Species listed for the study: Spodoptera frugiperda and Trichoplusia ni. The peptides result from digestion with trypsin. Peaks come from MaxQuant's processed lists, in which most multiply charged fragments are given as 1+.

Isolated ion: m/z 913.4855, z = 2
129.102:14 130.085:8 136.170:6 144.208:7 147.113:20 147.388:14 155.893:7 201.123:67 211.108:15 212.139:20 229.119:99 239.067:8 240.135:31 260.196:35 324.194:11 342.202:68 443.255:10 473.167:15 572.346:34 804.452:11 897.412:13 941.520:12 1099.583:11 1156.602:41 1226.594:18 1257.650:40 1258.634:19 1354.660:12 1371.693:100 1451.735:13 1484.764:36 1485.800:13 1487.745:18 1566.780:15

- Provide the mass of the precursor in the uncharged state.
  A neutral mass of 1824.956 Da follows from (m/z − 1.00728) × 2.

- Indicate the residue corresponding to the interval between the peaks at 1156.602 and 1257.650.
  Gap of 101.048 observed, consistent with residue mass 101.048 for threonine (T).

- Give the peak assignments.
  m/z 147.113: y1
m/z 260.196: y2
m/z 804.452: y7
m/z 941.520: y8
m/z 1099.583: y10
m/z 1156.602: y11
m/z 1257.650: y12
m/z 1371.693: y13
m/z 1484.764: y14
m/z 229.119: b2
m/z 342.202: b3
m/z 1451.735: b14
m/z 1566.780: b15
m/z 129.102: y1-H2O
m/z 130.085: y1-NH3
m/z 1354.660: y13-NH3
m/z 211.108: b2-H2O
m/z 324.194: b3-H2O
m/z 201.123: a2

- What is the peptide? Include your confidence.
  {"EVILNTGGTHSTLQDIK": "99%"}

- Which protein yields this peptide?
  Nuclear pore complex protein Nup160 (LOC113501404, A0A7E5WC87, Trichoplusia ni), residues 26 to 42.

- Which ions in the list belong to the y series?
  y1, y2, y7, y8, y10, y11, y12, y13 and y14.